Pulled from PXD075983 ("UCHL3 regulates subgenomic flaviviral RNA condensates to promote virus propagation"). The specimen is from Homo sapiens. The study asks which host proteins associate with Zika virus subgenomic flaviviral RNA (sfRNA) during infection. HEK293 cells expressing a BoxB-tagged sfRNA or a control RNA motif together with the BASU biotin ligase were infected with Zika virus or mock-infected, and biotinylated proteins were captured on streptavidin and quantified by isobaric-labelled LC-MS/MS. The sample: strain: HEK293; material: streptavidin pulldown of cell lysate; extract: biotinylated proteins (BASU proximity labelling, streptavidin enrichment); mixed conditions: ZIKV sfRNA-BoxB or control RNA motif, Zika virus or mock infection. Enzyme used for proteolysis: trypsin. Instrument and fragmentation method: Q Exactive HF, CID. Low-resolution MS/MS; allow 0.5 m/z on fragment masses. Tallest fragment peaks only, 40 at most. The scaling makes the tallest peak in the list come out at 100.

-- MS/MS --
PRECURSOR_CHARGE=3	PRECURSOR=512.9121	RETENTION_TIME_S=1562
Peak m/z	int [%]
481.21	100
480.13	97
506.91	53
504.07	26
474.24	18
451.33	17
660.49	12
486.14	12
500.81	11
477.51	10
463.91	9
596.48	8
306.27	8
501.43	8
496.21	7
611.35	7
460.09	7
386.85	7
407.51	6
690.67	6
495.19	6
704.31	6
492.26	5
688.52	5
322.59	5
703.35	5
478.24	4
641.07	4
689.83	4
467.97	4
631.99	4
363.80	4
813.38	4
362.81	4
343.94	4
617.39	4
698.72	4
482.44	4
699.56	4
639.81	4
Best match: C(+57.02)GGAGHIASDC(+57.02)K(+304.21) (near certain, 99%)
Molecular formula: C55[13C]7H102N18[15N]2O21S2 | Monoisotopic mass: 1535.7145 Da | Mass error: -0.0 ppm | Backbone bonds with an ion: 6 of 11 | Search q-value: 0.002 | Source protein: Splicing factor 1 (SF1, Q15637) | Taxon: Homo sapiens | Precursor neutral mass: 1535.714 Da
Interpreted peaks: [(362.81, "b8++"), (451.33, "y1"), (463.91, "b10++"), (506.91, "precursor-H2O+++"), (596.48, "y8++"), (611.35, "y2"), (631.99, "y9++"), (660.49, "y10++"), (813.38, "y4")]